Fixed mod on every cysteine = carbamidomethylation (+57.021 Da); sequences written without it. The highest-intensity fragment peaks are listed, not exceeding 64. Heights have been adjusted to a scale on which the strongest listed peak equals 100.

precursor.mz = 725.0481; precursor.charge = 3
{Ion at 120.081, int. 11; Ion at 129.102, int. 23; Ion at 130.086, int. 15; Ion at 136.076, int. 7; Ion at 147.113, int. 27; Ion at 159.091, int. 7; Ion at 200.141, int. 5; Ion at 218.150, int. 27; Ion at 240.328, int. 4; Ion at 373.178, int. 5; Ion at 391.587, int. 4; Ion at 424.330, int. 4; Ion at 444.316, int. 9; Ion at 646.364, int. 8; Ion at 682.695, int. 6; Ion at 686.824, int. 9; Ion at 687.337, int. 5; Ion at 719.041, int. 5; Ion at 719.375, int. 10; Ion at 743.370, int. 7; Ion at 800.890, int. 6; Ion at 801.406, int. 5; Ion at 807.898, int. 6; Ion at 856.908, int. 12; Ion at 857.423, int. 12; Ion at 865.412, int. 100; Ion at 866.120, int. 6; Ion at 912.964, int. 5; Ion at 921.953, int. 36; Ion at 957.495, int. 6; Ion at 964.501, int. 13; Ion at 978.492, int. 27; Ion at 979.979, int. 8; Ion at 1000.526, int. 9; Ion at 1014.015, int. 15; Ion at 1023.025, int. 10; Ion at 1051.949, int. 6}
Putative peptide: ESRACLERIQELEDLLAK
Match confidence: 90%
Backbone bonds with an ion: 7 of 17; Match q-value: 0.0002; Taxon: Homo sapiens; Neutral mass: 2172.122 Da
Peak annotations: 129.102: y1-H2O, 130.086: y1-NH3, 147.113: y1, 200.141: y2-H2O, 218.150: y2, 373.178: b3, 444.316: y4, 719.041: prec-H2O+++, 719.375: prec-NH3+++, 743.370: b12++, 807.898: b13++, 856.908: b14-NH3++, 865.412: b14++, 921.953: b15++, 978.492: b16++, 1014.015: b17++

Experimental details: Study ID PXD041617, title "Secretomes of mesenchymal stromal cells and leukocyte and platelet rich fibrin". The sample under study is from Homo sapiens. Sample details: material: L-PRF conditioned medium; extract: conditioned medium, 3 kDa ultrafiltration. Digestion was done with trypsin. Mass spectrometer LTQ Orbitrap Elite, fragmentation HCD.